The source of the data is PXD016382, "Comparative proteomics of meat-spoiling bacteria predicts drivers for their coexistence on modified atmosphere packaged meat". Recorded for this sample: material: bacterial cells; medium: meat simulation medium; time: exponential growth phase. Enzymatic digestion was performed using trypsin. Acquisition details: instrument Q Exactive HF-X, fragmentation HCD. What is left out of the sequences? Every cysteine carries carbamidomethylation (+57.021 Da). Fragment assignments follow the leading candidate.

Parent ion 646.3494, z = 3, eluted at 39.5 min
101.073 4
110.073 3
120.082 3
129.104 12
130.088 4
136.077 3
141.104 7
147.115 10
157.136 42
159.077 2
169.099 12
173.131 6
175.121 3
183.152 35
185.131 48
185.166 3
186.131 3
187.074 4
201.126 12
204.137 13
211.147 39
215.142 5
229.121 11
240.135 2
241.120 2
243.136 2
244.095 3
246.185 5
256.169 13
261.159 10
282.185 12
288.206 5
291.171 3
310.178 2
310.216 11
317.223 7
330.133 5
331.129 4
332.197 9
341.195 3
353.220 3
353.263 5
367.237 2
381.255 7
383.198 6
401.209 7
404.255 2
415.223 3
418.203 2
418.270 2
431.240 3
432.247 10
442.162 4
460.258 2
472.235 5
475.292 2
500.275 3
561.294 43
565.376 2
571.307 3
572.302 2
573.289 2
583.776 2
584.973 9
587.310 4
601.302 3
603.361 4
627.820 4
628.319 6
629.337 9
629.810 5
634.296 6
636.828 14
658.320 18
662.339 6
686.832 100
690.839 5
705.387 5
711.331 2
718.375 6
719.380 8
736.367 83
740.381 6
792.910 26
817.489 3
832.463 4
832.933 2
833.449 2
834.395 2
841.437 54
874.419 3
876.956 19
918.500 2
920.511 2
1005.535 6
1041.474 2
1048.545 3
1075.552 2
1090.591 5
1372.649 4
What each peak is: 147.115 [y1 +K] | 204.137 [y2 +G] | 261.159 [y3 +G] | 332.197 [y4 +A] | 460.258 [y5 +Q] | 662.339 [y7 +MA] | 874.419 [y9 +PD] | 601.302 [y13++] | 629.810 [y14++ +G] | 658.320 [y15++ +G] | 1372.649 [y16 +G] | 686.832 [y16++] | 736.367 [y17++ +V] | 792.910 [y18++ +L] | 841.437 [y19++ +P] | 561.294 [y19+++] | 876.956 [y20++ +A] | 584.973 [y20+++] | 185.131 [b2 +AI] | 256.169 [b3 +A] | 353.220 [b4 +P] | 565.376 [b6 +LV] | 129.104 [y1-H2O] | 130.088 [y1-NH3] | 157.136 [a2] | 141.104 [internal-AP-CO] | 169.099 [internal-AP] | 183.152 [internal-PL-CO] | 211.147 [internal-PL] | 282.185 [internal-IAP] | 310.216 [internal-PLV] | 367.237 [internal-PLVG] | 381.255 [internal-APLV] | 101.073 [Q immonium]
Shortlist:
- AIAPLVGGGGGGRPDMAQAGGK	99%
Modifications: none | Chemical formula: C81H137N27O26S | Theoretical neutral mass: 1935.9949 Da | Precursor mass error: +16.2 ppm | Share of listed intensity explained: 70% | Backbone bonds with an ion: 15 of 21 | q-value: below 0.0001 | Source protein: Alanine--tRNA ligase (alaS, A0A7Z8CXM3) | Location: 841-862 | Protein's organism: Carnobacterium divergens | Stretches of unproven order: A1-I2, G10-R13, P14-D15, M16-A17